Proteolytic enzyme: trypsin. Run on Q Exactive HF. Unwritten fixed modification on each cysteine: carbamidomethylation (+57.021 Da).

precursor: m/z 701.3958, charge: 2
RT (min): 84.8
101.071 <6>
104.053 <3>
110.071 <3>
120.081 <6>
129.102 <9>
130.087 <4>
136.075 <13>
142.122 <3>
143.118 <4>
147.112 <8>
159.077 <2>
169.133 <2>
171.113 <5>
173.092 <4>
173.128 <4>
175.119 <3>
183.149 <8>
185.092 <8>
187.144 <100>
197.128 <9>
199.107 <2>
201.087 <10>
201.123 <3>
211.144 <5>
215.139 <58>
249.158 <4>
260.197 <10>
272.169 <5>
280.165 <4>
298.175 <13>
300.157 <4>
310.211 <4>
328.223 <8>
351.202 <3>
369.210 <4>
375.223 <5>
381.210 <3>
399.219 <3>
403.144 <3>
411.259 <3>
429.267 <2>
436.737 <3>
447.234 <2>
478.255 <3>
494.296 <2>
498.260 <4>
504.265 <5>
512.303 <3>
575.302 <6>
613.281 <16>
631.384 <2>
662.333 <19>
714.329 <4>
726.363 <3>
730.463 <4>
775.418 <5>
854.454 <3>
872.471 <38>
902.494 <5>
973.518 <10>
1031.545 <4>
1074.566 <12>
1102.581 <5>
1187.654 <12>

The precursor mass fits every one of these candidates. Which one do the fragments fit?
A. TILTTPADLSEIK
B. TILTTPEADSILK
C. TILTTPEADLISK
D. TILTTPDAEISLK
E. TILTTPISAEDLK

E

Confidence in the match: 99%
Ion assignments: y1-H2O (129.102), y1-NH3 (130.087), y1 (147.112), SA internal (159.077), TP-CO internal (171.113), AE-CO internal (173.092), IS-CO internal (173.128), PI-CO internal (183.149), a2 (187.144), b2-H2O (197.128), TP internal (199.107), AE internal (201.087), IS internal (201.123), PI internal (211.144), b2 (215.139), y2 (260.197), PIS-H2O internal (280.165), PIS internal (298.175), TTP internal (300.157), b3-H2O (310.211), b3 (328.223), PISA internal (369.210), y3 (375.223), TPIS internal (399.219), SAED internal (403.144), b4-H2O (411.259), b4 (429.267), y8++ (436.737), y9-H2O++ (478.255), PISAE internal (498.260), y4 (504.265), b5-H2O (512.303), y5 (575.302), PISAED internal (613.281), y6 (662.333), y7 (775.418), y8-H2O (854.454), y8 (872.471), y9 (973.518), y10 (1074.566), y11 (1187.654)